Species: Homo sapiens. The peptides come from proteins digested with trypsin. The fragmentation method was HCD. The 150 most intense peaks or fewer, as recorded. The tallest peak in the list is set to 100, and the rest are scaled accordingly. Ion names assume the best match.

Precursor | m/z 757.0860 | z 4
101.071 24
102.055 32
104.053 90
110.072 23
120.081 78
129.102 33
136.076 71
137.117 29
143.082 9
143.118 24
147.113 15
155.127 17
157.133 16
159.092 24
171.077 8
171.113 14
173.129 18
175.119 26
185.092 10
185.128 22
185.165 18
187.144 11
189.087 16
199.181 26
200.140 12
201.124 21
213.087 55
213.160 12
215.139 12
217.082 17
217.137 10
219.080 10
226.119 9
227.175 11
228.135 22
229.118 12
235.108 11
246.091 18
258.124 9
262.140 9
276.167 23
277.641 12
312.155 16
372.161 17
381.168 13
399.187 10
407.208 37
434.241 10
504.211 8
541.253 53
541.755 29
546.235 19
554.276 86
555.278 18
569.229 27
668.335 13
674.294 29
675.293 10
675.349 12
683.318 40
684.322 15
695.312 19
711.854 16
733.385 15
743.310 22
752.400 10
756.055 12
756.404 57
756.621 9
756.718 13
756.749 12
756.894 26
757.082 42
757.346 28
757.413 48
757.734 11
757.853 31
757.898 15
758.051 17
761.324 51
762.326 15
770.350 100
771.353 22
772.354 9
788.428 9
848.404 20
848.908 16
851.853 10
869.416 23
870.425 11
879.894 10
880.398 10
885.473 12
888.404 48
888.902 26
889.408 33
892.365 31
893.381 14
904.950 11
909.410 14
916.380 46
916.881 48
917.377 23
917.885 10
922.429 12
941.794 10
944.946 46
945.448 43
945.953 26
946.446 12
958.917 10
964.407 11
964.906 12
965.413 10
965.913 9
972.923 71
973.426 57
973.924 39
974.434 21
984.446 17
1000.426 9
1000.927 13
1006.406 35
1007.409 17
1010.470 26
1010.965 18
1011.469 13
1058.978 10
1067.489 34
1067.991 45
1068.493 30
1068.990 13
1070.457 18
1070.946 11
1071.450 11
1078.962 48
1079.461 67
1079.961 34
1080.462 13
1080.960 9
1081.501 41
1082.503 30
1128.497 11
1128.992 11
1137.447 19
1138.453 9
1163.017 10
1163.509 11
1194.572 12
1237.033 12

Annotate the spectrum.
175.119 y1
276.167 y2
407.208 y3
554.276 y4
277.641 y4++
683.318 y5
770.350 y6
869.416 y7
984.446 y8
1081.501 y9
541.253 y9++
1194.572 y10
888.404 y15++
944.946 y16++
1010.470 y17++
1067.489 y18++
546.235 b4
674.294 b5
761.324 b6
381.168 b6++
892.365 b7
1006.406 b8
1137.447 b9
569.229 b9++
851.853 b14++
916.380 b15++
972.923 b16++
1078.962 b18++
1128.497 b19++
879.894 y15-NH3++
1058.978 y18-NH3++
743.310 b6-H2O
372.161 b6-H2O++
964.407 b16-NH3++
1070.457 b18-NH3++
1163.017 b20-H2O++
757.082 prec++++
185.092 int. PD-CO
189.087 int. SE-CO
200.140 int. LN-CO
213.087 int. PD
217.082 int. SE
219.080 int. SM
228.135 int. LN
246.091 int. MN
312.155 int. PDV
399.187 int. PDVS
101.071 Q immonium
102.055 E immonium
104.053 M immonium
110.072 H immonium
120.081 F immonium
541.755 y9++ iso1
555.278 y4 iso1
675.293 b5 iso1
684.322 y5 iso1
762.326 b6 iso1
771.353 y6 iso1
772.354 y6 iso2
870.425 y7 iso1
880.398 y15-NH3++ iso1
888.902 y15++ iso1
889.408 y15++ iso2
916.881 b15++ iso1
917.377 b15++ iso2
917.885 b15++ iso3
945.448 y16++ iso1
945.953 y16++ iso2
946.446 y16++ iso3
964.906 b16-NH3++ iso1
965.413 b16-NH3++ iso2
965.913 b16-NH3++ iso3
973.426 b16++ iso1
973.924 b16++ iso2
974.434 b16++ iso3
1007.409 b8 iso1
1010.965 y17++ iso1
1011.469 y17++ iso2
1067.991 y18++ iso1
1068.493 y18++ iso2
1068.990 y18++ iso3
1079.461 b18++ iso1
1079.961 b18++ iso2
1080.462 b18++ iso3
1082.503 y9 iso1
1128.992 b19++ iso1
1138.453 b9 iso1
1163.509 b20-H2O++ iso1

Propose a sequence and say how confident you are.
REMEQSMNMLNSNHELPDVSEFMTR [0.99]

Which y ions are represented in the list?
y1, y2, y3, y4, y5, y6, y7, y8, y9, y10, y15, y16, y17 and y18.

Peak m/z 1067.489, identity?
The identity of the m/z 1067.489 peak is y18++: the last 18 residues (NMLNSNHELPDVSEFMTR), charge 2+.

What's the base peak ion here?
The signal at m/z 770.350 is annotated y6: the last 6 residues (SEFMTR), charge 1+.